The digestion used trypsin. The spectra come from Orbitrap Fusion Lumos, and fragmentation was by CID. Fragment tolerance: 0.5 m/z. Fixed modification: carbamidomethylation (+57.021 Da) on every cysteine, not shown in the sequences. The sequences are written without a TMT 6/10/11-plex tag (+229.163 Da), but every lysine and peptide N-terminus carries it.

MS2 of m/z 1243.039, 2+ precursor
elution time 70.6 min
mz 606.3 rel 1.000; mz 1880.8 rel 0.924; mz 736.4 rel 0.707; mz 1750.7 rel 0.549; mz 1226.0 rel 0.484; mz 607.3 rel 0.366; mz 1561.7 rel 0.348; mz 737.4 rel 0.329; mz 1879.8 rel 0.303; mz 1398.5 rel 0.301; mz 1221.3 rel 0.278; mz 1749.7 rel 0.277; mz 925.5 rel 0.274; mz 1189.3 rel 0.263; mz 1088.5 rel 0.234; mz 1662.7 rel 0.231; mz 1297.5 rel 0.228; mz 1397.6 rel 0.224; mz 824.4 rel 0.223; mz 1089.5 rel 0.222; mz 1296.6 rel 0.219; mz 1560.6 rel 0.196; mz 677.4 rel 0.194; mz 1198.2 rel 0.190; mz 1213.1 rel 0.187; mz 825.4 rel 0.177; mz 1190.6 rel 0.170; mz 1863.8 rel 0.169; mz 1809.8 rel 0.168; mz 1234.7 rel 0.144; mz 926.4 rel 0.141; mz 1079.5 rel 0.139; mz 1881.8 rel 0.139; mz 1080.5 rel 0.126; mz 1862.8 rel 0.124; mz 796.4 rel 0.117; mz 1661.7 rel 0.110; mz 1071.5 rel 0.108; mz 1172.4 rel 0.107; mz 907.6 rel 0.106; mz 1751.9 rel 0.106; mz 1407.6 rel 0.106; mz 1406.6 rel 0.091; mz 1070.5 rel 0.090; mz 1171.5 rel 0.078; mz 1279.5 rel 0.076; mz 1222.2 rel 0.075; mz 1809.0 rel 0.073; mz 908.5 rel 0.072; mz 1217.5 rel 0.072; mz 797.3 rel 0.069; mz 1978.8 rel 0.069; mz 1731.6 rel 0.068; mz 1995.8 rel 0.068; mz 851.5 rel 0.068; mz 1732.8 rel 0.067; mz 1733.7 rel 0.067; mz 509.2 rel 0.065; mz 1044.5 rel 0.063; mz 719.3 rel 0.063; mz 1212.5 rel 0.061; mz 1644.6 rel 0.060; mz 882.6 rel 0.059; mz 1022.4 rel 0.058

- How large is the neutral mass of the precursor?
  (m/z − 1.00728) × 2 = 2484.063 Da.

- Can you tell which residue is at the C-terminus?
  Arginine (R).

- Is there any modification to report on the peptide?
  The answer is no.

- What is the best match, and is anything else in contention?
  TCDAFTYTGCGGNDNNFVSR (almost certain)

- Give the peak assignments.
  606.3 -> b3 | 607.3 -> b3 isotope | 677.4 -> b4 | 719.3 -> y6-NH3 | 736.4 -> y6 | 737.4 -> y6 isotope | 796.4 -> a5 | 824.4 -> b5 | 851.5 -> y7 | 907.6 -> b6-H2O | 908.5 -> b6-H2O isotope | 925.5 -> b6 | 926.4 -> b6 isotope | 1022.4 -> y9 | 1070.5 -> b7-H2O | 1071.5 -> b7-NH3 | 1079.5 -> y10 | 1088.5 -> b7 | 1171.5 -> b8-H2O | 1279.5 -> y12-NH3 | 1296.6 -> y12 | 1397.6 -> y13 | 1406.6 -> b10 | 1560.6 -> y14 | 1644.6 -> y15-NH3 | 1661.7 -> y15 | 1731.6 -> b14-H2O | 1749.7 -> b14 | 1862.8 -> y17-NH3 | 1863.8 -> b15 | 1879.8 -> y17

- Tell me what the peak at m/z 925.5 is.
  m/z 925.5 corresponds to b6, i.e. the first 6 residues (TCDAFT), charge 1+.